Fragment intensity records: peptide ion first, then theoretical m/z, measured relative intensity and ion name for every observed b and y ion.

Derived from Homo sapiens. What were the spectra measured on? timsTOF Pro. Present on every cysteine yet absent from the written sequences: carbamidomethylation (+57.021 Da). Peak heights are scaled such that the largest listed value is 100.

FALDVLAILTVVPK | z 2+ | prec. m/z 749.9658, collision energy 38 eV
343.2340 | 100.00% = y3
1052.7078 | 51.66% = y10
953.6394 | 47.51% = y9
546.2922 | 42.50% = b5
447.2238 | 41.67% = b4
840.5553 | 39.16% = y8
730.4134 | 35.01% = b7
543.3501 | 33.33% = y5

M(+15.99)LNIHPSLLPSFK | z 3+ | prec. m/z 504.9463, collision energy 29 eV
478.2660 | 100.00% = y4
591.3501 | 96.14% = y5
444.7631 | 92.29% = y8++
239.6366 | 89.36% = y4++
888.5189 | 84.52% = y8
791.4662 | 81.64% = y7
625.3126 | 65.23% = b5
294.1812 | 64.75% = y2
375.1697 | 63.28% = b3
513.2925 | 58.94% = y9++
704.4341 | 50.24% = y6
518.2864 | 49.27% = b9++
461.7444 | 38.65% = b8++
626.8561 | 33.33% = y11++
381.2133 | 32.86% = y3
488.2537 | 32.37% = b4
722.3654 | 31.40% = b6
922.4815 | 24.63% = b8
1035.5656 | 12.56% = b9
1025.5779 | 10.63% = y9

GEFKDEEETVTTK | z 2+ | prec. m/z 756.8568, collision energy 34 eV
936.4520 | 100.00% = y8
349.2082 | 70.75% = y3
448.2766 | 69.92% = y4
1164.5055 | 67.48% = b10
248.1605 | 66.65% = y2
1051.4790 | 65.87% = y9
706.3043 | 62.60% = b6
549.3243 | 57.71% = y5
1179.5740 | 50.39% = y10
835.3469 | 39.01% = b7
678.3668 | 34.16% = y6
807.4094 | 32.52% = y7
964.3894 | 29.27% = b8
577.2617 | 28.47% = b5

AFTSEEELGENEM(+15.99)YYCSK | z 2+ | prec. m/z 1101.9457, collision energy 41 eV
1409.5712 | 100.00% = y11
907.4044 | 91.65% = b8
720.3021 | 79.98% = y5
794.3203 | 73.34% = b7
964.4258 | 54.98% = b9
1110.4231 | 36.67% = y8

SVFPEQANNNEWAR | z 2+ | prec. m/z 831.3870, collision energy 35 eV
432.2354 | 100.00% = y3
903.4067 | 84.03% = y7
334.1761 | 71.00% = b3
789.3638 | 69.24% = y6
560.2715 | 62.74% = b5
675.3209 | 56.20% = y5
246.1561 | 55.62% = y2
1328.5978 | 52.69% = y11
1231.5450 | 44.97% = y10
431.2289 | 44.38% = b4
561.2780 | 42.02% = y4
974.4438 | 39.65% = y8
987.4531 | 37.87% = b9
1102.5024 | 36.69% = y9
873.4101 | 35.50% = b8
1230.5386 | 31.96% = b11
688.3301 | 14.20% = b6
759.3672 | 7.10% = b7

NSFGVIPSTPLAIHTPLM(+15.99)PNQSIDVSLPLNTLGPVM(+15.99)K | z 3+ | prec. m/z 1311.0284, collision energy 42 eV
618.3246 | 100.00% = b6
768.4145 | 71.88% = b15++
660.3749 | 51.37% = y6
406.1721 | 47.56% = b4
505.2405 | 38.38% = b5
875.4655 | 30.27% = y8
761.4226 | 20.00% = y7

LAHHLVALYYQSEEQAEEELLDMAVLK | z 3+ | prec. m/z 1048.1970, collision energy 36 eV
891.9441 | 100.00% = b15++
322.1874 | 73.10% = b3
902.5380 | 73.10% = y8
991.9839 | 71.04% = b17++
744.8843 | 70.36% = y13++
655.3562 | 69.68% = b11++
1063.0039 | 66.89% = y18++
927.4626 | 65.53% = b16++
789.4539 | 64.16% = y7
917.4429 | 62.06% = y16++
676.3698 | 60.01% = y6
591.3269 | 59.33% = b10++
827.9149 | 55.18% = b14++
359.2653 | 53.12% = y3
742.4359 | 51.71% = b7
855.5200 | 45.51% = b8
430.3024 | 40.70% = y4
1018.5833 | 39.99% = b9
671.3987 | 36.55% = b6
1056.5052 | 35.18% = b18++
1181.6466 | 30.35% = b10
561.3429 | 29.66% = y5
1160.6232 | 28.96% = y10
572.3303 | 26.90% = b5
1289.6658 | 24.13% = y11
1360.7029 | 13.79% = y12
1031.5806 | 13.10% = y9

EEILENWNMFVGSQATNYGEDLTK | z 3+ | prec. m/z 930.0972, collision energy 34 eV
476.2715 | 100.00% = y4
259.0925 | 96.04% = b2
1040.4895 | 90.97% = y9
1239.5852 | 85.39% = y11
662.3356 | 76.41% = y6
556.2669 | 70.78% = y10++
692.3230 | 69.66% = y13++
614.3032 | 65.14% = b5
815.3914 | 64.59% = y15++
620.2962 | 62.91% = y11++
939.4418 | 54.49% = y8
605.3141 | 53.37% = y5
485.2606 | 52.82% = b4
728.3461 | 52.82% = b6
663.8123 | 52.26% = y12++
741.8572 | 52.26% = y14++
1030.9728 | 49.42% = y18++
937.9331 | 40.99% = y17++
1152.5155 | 39.32% = y20++
372.1765 | 34.83% = b3
825.3989 | 30.90% = y7
1111.5266 | 23.59% = y10
1306.5773 | 22.46% = b10
1028.4684 | 20.78% = b8
1159.5088 | 18.53% = b9
1462.6671 | 5.05% = b12

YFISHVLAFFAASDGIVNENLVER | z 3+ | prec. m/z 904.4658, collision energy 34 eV
972.5109 | 100.00% = y8
1225.6405 | 87.60% = b10
870.4432 | 84.33% = b16++
684.3610 | 79.74% = b12++
304.1616 | 77.15% = y2
759.3995 | 69.29% = y6
630.3569 | 68.60% = y5
648.8424 | 65.38% = b11++
672.8413 | 65.38% = y12++
1142.6165 | 60.79% = y10
486.7591 | 52.29% = y8++
860.4665 | 47.07% = b7
976.9989 | 45.09% = b18++
629.3253 | 43.80% = y11++
648.3140 | 40.53% = b5
873.4424 | 39.87% = y7
516.3140 | 33.33% = y4
543.3011 | 33.33% = y9++
813.9012 | 30.71% = b15++
1204.6179 | 30.05% = b22++
1078.5720 | 29.42% = b9
708.3599 | 28.10% = y13++
1296.6776 | 16.35% = b11
1344.6754 | 13.72% = y12
1085.5950 | 12.42% = y9

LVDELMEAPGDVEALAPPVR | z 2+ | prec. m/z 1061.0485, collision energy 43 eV
1220.6633 | 100.00% = y12
570.3134 | 73.97% = b5
371.2401 | 71.00% = y3
830.3964 | 68.07% = b7
468.2929 | 65.67% = y4
1170.5347 | 65.67% = b11
701.3538 | 59.77% = b6
457.2293 | 43.19% = b4
1420.7430 | 40.23% = y14
901.4335 | 39.65% = b8
852.4938 | 37.87% = y8
723.4512 | 33.13% = y7
1551.7836 | 28.39% = y15
1291.7004 | 26.64% = y13
1398.6458 | 26.03% = b13
1653.8041 | 26.03% = b16
539.3300 | 20.12% = y5
951.5622 | 11.83% = y9
1123.6106 | 11.83% = y11

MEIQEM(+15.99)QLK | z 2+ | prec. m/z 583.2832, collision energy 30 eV
664.3334 | 100.00% = y5
792.3920 | 61.87% = y6
905.4761 | 58.98% = y7
261.0904 | 52.49% = b2
631.2756 | 28.88% = b5
535.2908 | 26.66% = y4
374.1744 | 26.49% = b3
778.3110 | 16.75% = b6
1019.4536 | 15.89% = b8
260.1969 | 14.36% = y2
1034.5187 | 14.36% = y8
388.2554 | 12.48% = y3
502.2330 | 10.08% = b4
906.3696 | 9.23% = b7

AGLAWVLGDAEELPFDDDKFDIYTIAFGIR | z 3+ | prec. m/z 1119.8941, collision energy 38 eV
1017.0044 | 100.00% = y17++
1430.2080 | 89.01% = y25++
1325.6736 | 85.35% = b13
499.2664 | 70.75% = b5
598.3348 | 67.09% = b6
563.3300 | 65.87% = y5
837.4303 | 64.65% = y14++
1209.5786 | 64.65% = b22++
768.4403 | 56.10% = b8
711.4188 | 46.34% = b7

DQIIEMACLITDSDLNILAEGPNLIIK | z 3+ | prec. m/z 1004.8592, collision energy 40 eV
754.4822 | 100.00% = y7
883.5247 | 86.87% = y8
697.4607 | 86.08% = y6
470.2609 | 81.15% = b4
590.8687 | 80.32% = y11++
357.1768 | 78.71% = b3
801.3811 | 72.12% = b7
244.0928 | 70.51% = b2
442.2660 | 70.51% = y8++
599.3035 | 68.85% = b5
260.1969 | 59.81% = y2
954.5618 | 56.54% = y9
1180.7300 | 46.73% = y11
805.4616 | 45.09% = y15++
1067.6459 | 36.06% = y10
1142.1168 | 33.62% = y21++
961.4117 | 30.32% = b8
1187.5798 | 28.69% = b10
1288.6276 | 24.58% = b11
730.3440 | 18.85% = b6
1074.4958 | 9.01% = b9
373.2809 | 8.20% = y3

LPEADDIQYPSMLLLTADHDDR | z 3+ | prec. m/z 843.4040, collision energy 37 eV
742.3641 | 100.00% = y13++
1062.5195 | 85.40% = b19++
829.3435 | 70.75% = y7
657.2587 | 61.43% = y5
471.7174 | 60.84% = y8++
641.2777 | 60.84% = b6
942.4276 | 60.25% = y8
882.4203 | 55.57% = b8
754.3618 | 53.22% = b7
290.1459 | 52.05% = y2
887.9250 | 46.78% = y15++
823.8958 | 45.02% = y14++
728.2958 | 38.60% = y6
526.2507 | 36.84% = b5
405.1729 | 32.15% = y3
1001.9806 | 31.57% = y17++
528.2595 | 21.64% = y9++
1386.6682 | 17.54% = y12
1229.5685 | 16.96% = b11
1055.5116 | 15.21% = y9
542.2318 | 14.04% = y4
1045.4836 | 11.69% = b9